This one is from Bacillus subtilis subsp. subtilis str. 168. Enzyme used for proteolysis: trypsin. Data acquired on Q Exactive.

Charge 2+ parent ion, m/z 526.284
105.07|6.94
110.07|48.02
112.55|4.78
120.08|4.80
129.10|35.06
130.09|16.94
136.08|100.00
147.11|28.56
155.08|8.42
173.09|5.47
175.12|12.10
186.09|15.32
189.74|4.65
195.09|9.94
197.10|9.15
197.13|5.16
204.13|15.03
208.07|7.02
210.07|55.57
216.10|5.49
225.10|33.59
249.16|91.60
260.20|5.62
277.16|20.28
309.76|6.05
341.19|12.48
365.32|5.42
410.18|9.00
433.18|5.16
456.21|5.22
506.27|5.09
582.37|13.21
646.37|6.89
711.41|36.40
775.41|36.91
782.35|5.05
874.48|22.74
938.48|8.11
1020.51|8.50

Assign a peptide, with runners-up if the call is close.
#1 LYEM[Oxidation]RPVK	98%

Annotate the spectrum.
y1-H2O (129.10), y1-NH3 (130.09), Y immonium (136.08), y1 (147.11), int PV (197.13), a2 (249.16), b2 (277.16), y5-CH4SO (582.37), y5 (646.37), y6-CH4SO (711.41), y6 (775.41), y7-CH4SO (874.48), y7 (938.48)

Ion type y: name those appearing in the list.
y1, y5, y6 and y7.

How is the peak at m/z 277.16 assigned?
The peak at m/z 277.16 is b2: the first 2 residues (LY), charge 1+.